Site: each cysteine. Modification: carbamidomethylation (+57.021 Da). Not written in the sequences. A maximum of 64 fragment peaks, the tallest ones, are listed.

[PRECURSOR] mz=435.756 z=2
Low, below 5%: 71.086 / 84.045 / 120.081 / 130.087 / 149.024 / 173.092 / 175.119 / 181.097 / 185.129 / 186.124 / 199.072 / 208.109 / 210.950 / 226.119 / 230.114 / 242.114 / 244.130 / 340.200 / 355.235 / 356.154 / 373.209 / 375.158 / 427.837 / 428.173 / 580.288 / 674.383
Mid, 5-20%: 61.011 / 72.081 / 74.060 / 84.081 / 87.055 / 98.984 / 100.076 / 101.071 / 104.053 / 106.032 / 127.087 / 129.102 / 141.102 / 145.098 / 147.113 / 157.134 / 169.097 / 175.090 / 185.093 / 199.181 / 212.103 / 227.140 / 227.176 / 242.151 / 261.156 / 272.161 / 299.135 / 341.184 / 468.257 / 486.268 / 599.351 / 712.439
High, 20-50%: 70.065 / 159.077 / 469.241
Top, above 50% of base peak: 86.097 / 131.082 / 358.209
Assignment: SALIQPNK (0.50); SALLQPNK (0.50)
Fragment ions (first sequence): 70.065 imm. P, 84.045 imm. Q-NH3, 84.081 imm. K-NH3, 86.097 imm. L/I, 87.055 imm. N, 101.071 imm. Q, 129.102 y1-H2O, 130.087 y1-NH3, 131.082 a2, 147.113 y1, 157.134 int AL-CO, 159.077 b2, 185.129 int AL, 199.181 int LI-CO, 212.103 int PN, 226.119 int QP, 227.176 int LI, 242.151 int IQ, 244.130 y2-NH3, 261.156 y2, 272.161 b3, 340.200 y3-H2O, 341.184 y3-NH3, 355.235 int LIQ, 358.209 y3, 468.257 y4-H2O, 469.241 y4-NH3, 486.268 y4, 599.351 y5, 712.439 y6

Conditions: The sample: organism: Helicobacter pylori. Proteins were proteolysed with trypsin.